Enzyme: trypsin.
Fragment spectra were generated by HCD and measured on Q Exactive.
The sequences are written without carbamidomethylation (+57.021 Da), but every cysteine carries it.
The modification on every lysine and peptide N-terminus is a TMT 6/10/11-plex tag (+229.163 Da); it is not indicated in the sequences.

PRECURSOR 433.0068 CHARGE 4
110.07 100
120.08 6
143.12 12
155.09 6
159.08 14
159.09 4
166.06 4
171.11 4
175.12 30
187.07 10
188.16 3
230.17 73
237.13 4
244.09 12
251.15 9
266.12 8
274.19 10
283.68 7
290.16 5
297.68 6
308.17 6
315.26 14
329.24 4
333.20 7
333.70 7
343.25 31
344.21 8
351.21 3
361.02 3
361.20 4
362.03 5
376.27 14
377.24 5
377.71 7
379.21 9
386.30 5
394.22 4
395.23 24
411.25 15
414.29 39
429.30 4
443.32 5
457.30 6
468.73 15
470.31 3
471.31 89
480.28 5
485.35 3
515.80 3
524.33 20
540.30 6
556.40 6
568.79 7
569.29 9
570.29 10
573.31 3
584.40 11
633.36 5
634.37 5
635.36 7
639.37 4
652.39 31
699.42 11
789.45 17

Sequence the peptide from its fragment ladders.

The precursor at m/z 433.0068, charge 4+, has a neutral mass of 1727.998 Da.

Take water plus a proton (19.018) as the start and read the y series from the C-terminus:
y1 175.12: +156.10 = R
y2 274.19: +99.07 = V
y3 411.25: +137.06 = H
y4 524.33: +113.08 = L/I
y5 652.39: +128.06 = Q
y6 789.45: +137.06 = H
Final y -> MH+: 939.56 = a gap, left open

b series, read from the N-terminus, starting from a proton (1.007):
b1 343.25: +342.24 = L/I with the terminal +229.16
b2 414.29: +71.04 = A
b3 471.31: +57.02 = G
b4 584.40: +113.09 = L/I
b5 699.42: +115.02 = D

b 699.42 plus y 789.45 differs from the neutral mass plus two protons by 241.14 = a gap consistent with L/I + Q

That gives LAGLD{241.14}HQLHVR; these steps do not settle the rest. Read L as L or I.

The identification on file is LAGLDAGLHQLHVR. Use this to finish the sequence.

AGL weighs 241.143, for the gap of 241.14.
The whole peptide comes to 1728.000 Da, against 1727.998 measured.

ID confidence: 99%
Peak annotations:
175.12	y1
274.19	y2
411.25	y3
524.33	y4
652.39	y5
789.45	y6
395.23	y6^2+
480.28	y8^2+
515.80	y9^2+
573.31	y10^2+
343.25	b1
414.29	b2
471.31	b3
584.40	b4
699.42	b5
394.22	y3-NH3
635.36	y5-NH3
315.26	a1
386.30	a2
443.32	a3
556.40	a4
143.12	GL-CO internal
159.08	DA-CO internal
171.11	GL internal
187.07	DA internal
237.13	HV internal
244.09	DAG internal
251.15	LH internal
266.12	HQ internal
308.17	GLH internal
379.21	LHQ internal
110.07	Imm-H
230.17	tag ion